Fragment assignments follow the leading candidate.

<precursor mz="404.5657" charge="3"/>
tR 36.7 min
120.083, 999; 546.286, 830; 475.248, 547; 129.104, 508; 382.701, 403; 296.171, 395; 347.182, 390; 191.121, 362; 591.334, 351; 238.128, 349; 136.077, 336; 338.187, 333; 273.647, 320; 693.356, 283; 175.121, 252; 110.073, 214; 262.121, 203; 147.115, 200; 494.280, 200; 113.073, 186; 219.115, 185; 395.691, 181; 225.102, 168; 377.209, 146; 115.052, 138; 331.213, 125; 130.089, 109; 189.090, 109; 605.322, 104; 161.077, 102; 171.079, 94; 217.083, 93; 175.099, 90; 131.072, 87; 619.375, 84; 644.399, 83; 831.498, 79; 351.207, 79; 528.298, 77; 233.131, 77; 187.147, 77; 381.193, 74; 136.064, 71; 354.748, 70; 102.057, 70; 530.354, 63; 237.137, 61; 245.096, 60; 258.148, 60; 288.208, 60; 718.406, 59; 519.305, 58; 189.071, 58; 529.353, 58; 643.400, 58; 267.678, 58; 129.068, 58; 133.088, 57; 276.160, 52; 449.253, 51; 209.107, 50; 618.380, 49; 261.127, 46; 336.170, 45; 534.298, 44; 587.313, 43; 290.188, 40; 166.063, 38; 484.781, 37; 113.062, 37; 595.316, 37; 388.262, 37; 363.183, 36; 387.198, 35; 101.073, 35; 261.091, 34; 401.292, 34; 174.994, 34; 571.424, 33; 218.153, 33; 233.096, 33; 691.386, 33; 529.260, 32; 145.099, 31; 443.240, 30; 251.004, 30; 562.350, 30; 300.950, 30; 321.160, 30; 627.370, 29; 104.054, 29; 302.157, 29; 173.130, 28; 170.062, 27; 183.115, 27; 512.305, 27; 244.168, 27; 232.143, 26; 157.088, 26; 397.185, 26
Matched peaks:
mz,ion
147.115,y1 +K
276.160,y2 +E
377.209,y3 +T
605.322,y5 +EV
718.406,y6 +I
831.498,y7 +L
484.781,y8²⁺ +H
528.298,y9²⁺ +S
381.193,b3 +(+57.02)-VSH
494.280,b4 +L
130.089,y1-NH3
258.148,y2-H2O
587.313,y5-H2O
363.183,b3-H2O
129.104,a1
102.057,imm(E)
110.073,imm(H)
Proposed peptides:
1) (+57.02)-VSHLIEVTEK: 0.65
Observed mass: 1210.675 Da

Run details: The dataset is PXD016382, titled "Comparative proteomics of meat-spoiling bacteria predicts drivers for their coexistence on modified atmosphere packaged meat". Sample conditions: material: bacterial cells; medium: meat simulation medium; time: exponential growth phase. Proteins were cut into peptides with trypsin. Tandem mass spectra were obtained on Q Exactive HF-X by means of HCD fragmentation.